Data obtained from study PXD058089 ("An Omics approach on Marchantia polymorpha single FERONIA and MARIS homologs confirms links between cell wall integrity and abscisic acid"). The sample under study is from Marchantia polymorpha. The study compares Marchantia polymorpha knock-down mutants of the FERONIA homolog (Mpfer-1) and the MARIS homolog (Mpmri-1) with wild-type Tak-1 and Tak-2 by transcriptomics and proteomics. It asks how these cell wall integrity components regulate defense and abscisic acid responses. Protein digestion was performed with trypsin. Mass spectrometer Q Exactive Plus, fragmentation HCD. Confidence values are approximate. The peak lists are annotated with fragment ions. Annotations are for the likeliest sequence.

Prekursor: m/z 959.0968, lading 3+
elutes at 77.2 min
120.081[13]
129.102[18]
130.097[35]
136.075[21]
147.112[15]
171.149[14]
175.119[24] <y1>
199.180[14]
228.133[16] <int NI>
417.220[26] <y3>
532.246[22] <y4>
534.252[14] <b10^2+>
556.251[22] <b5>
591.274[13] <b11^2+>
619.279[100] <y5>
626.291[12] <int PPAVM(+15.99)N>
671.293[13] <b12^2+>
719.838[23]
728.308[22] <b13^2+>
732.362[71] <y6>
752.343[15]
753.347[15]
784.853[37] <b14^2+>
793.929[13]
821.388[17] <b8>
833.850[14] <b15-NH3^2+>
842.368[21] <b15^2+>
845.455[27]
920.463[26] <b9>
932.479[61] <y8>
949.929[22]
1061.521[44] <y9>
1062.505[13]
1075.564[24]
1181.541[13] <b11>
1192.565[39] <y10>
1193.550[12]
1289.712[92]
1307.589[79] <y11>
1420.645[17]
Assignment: VAM(+15.99)THPPAVM(+15.99)NC(+57.02)NIDMESLISDQNR
Probability correct: 0.99
Mods: oxidation on M3, oxidation on M10 and carbamidomethylation on C12
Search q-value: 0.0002
Source protein: Coatomer subunit gamma (AXG93_2839s1150, A0A176VDS9)
Position in protein: 321-345
Taxon: Marchantia polymorpha